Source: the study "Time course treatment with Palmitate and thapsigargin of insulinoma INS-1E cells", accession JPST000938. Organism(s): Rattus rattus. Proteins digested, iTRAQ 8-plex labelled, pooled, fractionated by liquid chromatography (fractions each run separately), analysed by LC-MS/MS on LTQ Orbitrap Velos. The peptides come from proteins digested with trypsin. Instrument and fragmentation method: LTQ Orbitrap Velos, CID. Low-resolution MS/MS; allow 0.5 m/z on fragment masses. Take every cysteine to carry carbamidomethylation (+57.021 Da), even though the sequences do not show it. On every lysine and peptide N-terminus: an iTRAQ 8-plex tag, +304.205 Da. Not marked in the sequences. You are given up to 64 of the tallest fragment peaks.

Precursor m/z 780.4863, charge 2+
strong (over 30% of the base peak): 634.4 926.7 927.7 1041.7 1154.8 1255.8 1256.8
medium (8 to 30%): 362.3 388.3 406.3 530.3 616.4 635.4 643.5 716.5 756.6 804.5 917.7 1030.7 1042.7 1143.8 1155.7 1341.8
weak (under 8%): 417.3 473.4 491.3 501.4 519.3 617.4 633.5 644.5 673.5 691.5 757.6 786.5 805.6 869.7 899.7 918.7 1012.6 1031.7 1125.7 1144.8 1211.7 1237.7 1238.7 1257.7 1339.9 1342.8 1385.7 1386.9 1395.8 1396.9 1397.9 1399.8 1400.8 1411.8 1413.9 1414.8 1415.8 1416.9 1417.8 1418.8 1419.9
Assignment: TIDGILLLIER [confident, 99%]
Calculated monoisotopic mass: 1558.9601 Da
Precursor mass error: -1.3 ppm
Explained intensity: 65%
Source protein: Cullin-4B (Cul4b, A6JMK5)
Residues: 404-414
Neutral mass: 1558.958 Da
Stretches of unproven order: I9-R11
Labelled peaks: 926.7 (y8); 634.4 (b3); 927.7 (y8 isotope); 1041.7 (y9); 1154.8 (y10); 1042.7 (y9 isotope); 1155.7 (y10 isotope); 756.6 (y6); 616.4 (b3-H2O); 917.7 (b6); 635.4 (b3 isotope); 1030.7 (b7); 643.5 (y5); 804.5 (b5); 1143.8 (b8); 530.3 (y4); 406.3 (b1); 501.4 (b2-H2O); 691.5 (b4); 519.3 (b2); 417.3 (y3); 757.6 (y6 isotope); 1012.6 (b7-H2O); 1031.7 (b7 isotope); 1144.8 (b8 isotope); 869.7 (y7); 786.5 (b5-H2O); 918.7 (b6 isotope); 1125.7 (b8-H2O); 805.6 (b5 isotope); 899.7 (b6-H2O); 491.3 (a2); 673.5 (b4-H2O); 644.5 (y5 isotope)